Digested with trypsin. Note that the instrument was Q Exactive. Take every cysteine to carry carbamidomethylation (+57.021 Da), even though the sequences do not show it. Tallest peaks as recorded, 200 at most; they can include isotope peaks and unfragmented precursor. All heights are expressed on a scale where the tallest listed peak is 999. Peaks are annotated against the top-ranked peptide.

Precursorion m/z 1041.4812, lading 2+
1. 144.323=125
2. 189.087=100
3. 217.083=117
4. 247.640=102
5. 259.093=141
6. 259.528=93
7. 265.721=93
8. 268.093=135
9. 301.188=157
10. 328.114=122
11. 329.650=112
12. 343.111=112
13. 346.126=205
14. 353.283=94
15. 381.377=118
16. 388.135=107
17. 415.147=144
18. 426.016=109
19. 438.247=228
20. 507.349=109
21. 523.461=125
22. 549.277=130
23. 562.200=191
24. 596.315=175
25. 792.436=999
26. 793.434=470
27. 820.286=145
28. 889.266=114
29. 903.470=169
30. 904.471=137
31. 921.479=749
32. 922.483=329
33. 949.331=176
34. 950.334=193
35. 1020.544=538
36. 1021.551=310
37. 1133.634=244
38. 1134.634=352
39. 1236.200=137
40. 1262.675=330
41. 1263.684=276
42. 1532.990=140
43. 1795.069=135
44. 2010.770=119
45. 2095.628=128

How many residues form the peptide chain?
Its length is 19 residues.

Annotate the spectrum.
189.087  a2
217.083  b2
259.093  int. EE
301.188  y3
328.114  int. SEE-H2O
346.126  int. SEE
388.135  int. EEE
415.147  b4-H2O
438.247  y4
549.277  int. PVSAHG
562.200  b5
596.315  y6
792.436  y8
793.434  y8+i
820.286  b7
903.470  y9-H2O
904.471  y9-H2O+i
921.479  y9
922.483  y9+i
949.331  b8
950.334  b8+i
1020.544  y10
1021.551  y10+i
1133.634  y11
1262.675  y12
1263.684  y12+i

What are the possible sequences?
DTSEEEEELVEPVSAHGPK, probability 95%

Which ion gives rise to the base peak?
m/z 792.436 is due to y8, that is, the last 8 residues (PVSAHGPK), charge 1+.

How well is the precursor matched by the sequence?
The deviation from the calculated m/z of 1041.4791 is +2.0 ppm.

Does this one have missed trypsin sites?
Missed sites: 0.